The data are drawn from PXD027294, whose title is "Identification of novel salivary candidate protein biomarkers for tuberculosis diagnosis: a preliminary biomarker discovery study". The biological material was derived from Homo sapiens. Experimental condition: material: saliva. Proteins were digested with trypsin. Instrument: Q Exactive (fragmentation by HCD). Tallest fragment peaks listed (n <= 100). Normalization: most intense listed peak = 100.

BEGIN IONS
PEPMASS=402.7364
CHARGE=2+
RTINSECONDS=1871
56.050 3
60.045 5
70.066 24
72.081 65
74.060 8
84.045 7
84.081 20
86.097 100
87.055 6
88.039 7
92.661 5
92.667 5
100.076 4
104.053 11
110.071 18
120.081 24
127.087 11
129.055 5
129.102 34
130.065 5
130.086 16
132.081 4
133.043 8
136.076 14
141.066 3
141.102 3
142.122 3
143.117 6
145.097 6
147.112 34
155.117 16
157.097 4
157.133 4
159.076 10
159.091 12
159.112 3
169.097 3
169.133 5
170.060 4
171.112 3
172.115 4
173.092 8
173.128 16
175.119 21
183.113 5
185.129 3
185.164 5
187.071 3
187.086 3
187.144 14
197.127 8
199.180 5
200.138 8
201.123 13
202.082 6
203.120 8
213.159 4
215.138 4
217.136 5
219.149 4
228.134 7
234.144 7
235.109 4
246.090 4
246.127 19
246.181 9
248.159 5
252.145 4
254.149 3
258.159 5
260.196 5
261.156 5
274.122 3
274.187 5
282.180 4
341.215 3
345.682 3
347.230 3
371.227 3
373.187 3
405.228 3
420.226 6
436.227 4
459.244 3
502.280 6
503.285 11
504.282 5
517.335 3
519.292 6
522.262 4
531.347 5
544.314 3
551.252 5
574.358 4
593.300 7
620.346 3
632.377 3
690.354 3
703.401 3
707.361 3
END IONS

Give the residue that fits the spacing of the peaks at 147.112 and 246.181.
It works out to 99.069, which fits valine (V) (residue mass 99.068).

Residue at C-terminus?
The residue is lysine (K).

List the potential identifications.
TALSWVK
Match probability: 98%

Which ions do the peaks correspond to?
  86.097 imm. L/I
  72.081 imm. V
  129.102 y1-H2O
  147.112 y1
  84.081 imm. K-NH3
  130.086 y1-NH3
  159.091 imm. W
  246.181 y2
  74.060 a1
  173.092 b2
  145.097 a2
  519.292 y4
  60.045 imm. S
  632.377 y5
  373.187 SWV internal

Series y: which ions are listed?
y1, y2, y4 and y5.